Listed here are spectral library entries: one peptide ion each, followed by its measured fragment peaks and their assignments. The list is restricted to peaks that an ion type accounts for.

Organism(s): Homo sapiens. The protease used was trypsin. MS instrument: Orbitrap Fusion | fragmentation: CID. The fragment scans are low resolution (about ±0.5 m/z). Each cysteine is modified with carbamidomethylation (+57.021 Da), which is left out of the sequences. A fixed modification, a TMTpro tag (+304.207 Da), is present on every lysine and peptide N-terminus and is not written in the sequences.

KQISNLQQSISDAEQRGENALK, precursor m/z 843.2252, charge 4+
451.32 -- 78 y1
610.59 -- 98 y8(2+)
647.13 -- 95 b6(2+)
775.05 -- 68 b8(2+)
818.56 -- 59 b9(2+)
875.06 -- 80 b10(2+)
911.73 -- 50 y14(2+)
1039.65 -- 50 y16(2+)
1047.75 -- 85 b4-H2O
1048.59 -- 86 b4-NH3
1065.59 -- 100 b4
1076.16 -- 70 b14(2+)
How sure: firm

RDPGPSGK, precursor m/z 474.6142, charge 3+
288.71 -- 59 b2(2+)
346.85 -- 9 y4(2+)
365.77 -- 10 b4(2+)
423.87 -- 12 y6(2+)
451.36 -- 3 y1
468.66 -- 13 prec-H2O(3+)
508.39 -- 6 y2
559.37 -- 7 b2-NH3
576.08 -- 100 b2
595.49 -- 6 y3
692.50 -- 6 y4
693.48 -- 3 y4 isotope
846.51 -- 22 y6
847.49 -- 8 y6 isotope
How sure: firm

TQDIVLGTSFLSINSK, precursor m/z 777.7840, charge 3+
451.33 -- 39 y1
538.34 -- 25 y2
539.29 -- 9 y2 isotope
566.90 -- 20 b8(2+)
601.47 -- 22 b9-H2O(2+)
610.44 -- 5 b9(2+)
635.38 -- 22 y3-NH3
636.22 -- 7 y3-NH3 isotope
652.39 -- 61 y3
653.37 -- 17 y3 isotope
675.03 -- 93 b10-H2O(2+)
684.04 -- 15 b10(2+)
740.55 -- 82 b11(2+)
747.51 -- 4 y4-H2O
748.49 -- 10 y4-NH3
762.35 -- 10 b4
831.70 -- 100 b13-H2O(2+)
834.54 -- 5 y5-H2O
852.50 -- 26 y5
853.48 -- 11 y5 isotope
861.57 -- 13 b5
862.52 -- 5 b5 isotope
941.21 -- 77 b15(2+)
965.57 -- 10 y6
966.56 -- 7 y6 isotope
974.63 -- 15 b6
975.66 -- 5 b6 isotope
1132.62 -- 7 b8
1133.72 -- 5 b8 isotope
How sure: firm